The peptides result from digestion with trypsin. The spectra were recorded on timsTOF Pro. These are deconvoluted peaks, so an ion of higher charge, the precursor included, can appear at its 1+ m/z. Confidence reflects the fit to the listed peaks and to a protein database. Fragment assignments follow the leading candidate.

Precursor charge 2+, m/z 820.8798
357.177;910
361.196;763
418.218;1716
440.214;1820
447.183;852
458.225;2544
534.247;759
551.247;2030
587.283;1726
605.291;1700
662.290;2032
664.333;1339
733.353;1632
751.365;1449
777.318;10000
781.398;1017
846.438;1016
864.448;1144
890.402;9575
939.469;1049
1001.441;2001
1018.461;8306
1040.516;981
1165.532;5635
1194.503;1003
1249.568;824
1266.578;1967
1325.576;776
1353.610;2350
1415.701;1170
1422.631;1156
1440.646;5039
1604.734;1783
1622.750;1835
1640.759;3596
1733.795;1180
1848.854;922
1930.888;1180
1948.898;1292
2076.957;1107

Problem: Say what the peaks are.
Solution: 361.196 -> y2, 418.218 -> y3, 662.290 -> y5, 777.318 -> y6, 890.402 -> y7, 1018.461 -> y8, 1165.532 -> y9, 1266.578 -> y10, 1353.610 -> y11, 1440.646 -> y12, 751.365 -> b7, 864.448 -> b8, 1001.441 -> y8-NH3, 1422.631 -> y12-H2O, 357.177 -> b4-H2O, 458.225 -> b5-H2O, 605.291 -> b6-H2O, 733.353 -> b7-H2O, 846.438 -> b8-H2O, 1640.759 -> precursor

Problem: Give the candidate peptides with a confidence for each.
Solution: SISSTFQIDEDGWR
Conf.: 99%

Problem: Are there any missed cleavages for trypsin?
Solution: Zero.

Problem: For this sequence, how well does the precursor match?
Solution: The calculated value is m/z 820.8812, and the resulting error is -1.7 ppm.

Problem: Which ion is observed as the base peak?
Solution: m/z 777.318 represents y6, namely the last 6 residues (DEDGWR), charge 1+.

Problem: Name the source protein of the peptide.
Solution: Laminin subunit gamma-1 (LAMC1, P11047), residues 514 to 527.